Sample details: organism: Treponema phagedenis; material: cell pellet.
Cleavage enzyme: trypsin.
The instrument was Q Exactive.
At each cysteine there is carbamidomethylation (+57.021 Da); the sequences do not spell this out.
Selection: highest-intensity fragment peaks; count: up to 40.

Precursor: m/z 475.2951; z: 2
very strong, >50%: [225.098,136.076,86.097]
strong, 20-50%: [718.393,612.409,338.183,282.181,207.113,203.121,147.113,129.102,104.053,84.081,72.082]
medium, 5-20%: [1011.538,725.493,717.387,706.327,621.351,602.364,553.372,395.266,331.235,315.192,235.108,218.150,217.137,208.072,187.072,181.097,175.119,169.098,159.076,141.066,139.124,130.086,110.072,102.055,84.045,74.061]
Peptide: SHIPAILAK - 99%
Modified residues: none
Chemical formula: C44H76N12O11
Calculated monoisotopic mass: 948.5757 Da
Error: -0.0 ppm
Matched intensity: 47%
Backbone bonds with an ion: 5 of 8
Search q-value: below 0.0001
Residues the ladder does not order: S1-H2, P4-I6
Annotation: imm L/I 86.097, b2 225.098, y1-H2O 129.102, y6 612.409, y1 147.113, imm K-NH3 84.081, b3 338.183, internal IPA 282.181, y1-NH3 130.086, internal IPAI 395.266, imm H 110.072, y7 725.493, y3 331.235, y2 218.150